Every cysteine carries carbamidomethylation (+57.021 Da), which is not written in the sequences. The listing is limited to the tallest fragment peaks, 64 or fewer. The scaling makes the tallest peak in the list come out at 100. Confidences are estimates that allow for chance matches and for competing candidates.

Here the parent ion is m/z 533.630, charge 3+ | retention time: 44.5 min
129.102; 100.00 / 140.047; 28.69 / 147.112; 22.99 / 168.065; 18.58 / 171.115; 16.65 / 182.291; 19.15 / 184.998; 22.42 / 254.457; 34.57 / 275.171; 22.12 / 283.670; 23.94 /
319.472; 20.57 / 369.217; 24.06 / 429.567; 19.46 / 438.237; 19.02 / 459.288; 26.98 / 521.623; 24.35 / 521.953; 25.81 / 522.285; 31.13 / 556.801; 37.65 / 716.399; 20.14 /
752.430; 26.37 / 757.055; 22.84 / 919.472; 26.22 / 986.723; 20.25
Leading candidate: KKETPPTTQEAIQK
Estimated probability: 90%
Modified residues: none | Chemical formula: C69H119N19O24 | Calculated mass: 1597.8675 Da | Matched intensity: 42% | Bond coverage: 6 of 13 | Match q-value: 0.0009 | Source protein: Charged multivesicular body protein 4b (NEMVEDRAFT_v1g239385, A7RMK0) | Residues: 8-21 | Observed mass: 1597.868 Da | Order not shown by the fragments: E3-T4, P5-T8, Q9-E10, A11-I12
Annotation:
129.102; 100.00 = b2 2+ / 140.047; 28.69 = unknown / 147.112; 22.99 = y1 / 168.065; 18.58 = unknown / 171.115; 16.65 = unknown / 182.291; 19.15 = unknown / 184.998; 22.42 = unknown / 254.457; 34.57 = unknown / 275.171; 22.12 = y2 / 283.670; 23.94 = b5-H2O 2+ /
319.472; 20.57 = unknown / 369.217; 24.06 = b3-NH3 / 429.567; 19.46 = unknown / 438.237; 19.02 = unknown / 459.288; 26.98 = y4 / 521.623; 24.35 = unknown / 521.953; 25.81 = unknown / 522.285; 31.13 = unknown / 556.801; 37.65 = y10 2+ / 716.399; 20.14 = y6 /
752.430; 26.37 = unknown / 757.055; 22.84 = unknown / 919.472; 26.22 = unknown / 986.723; 20.25 = unknown

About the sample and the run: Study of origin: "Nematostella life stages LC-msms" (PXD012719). organism=Nematostella vectensis. The peptides result from digestion with trypsin. MS instrument: Q Exactive | fragmentation: HCD.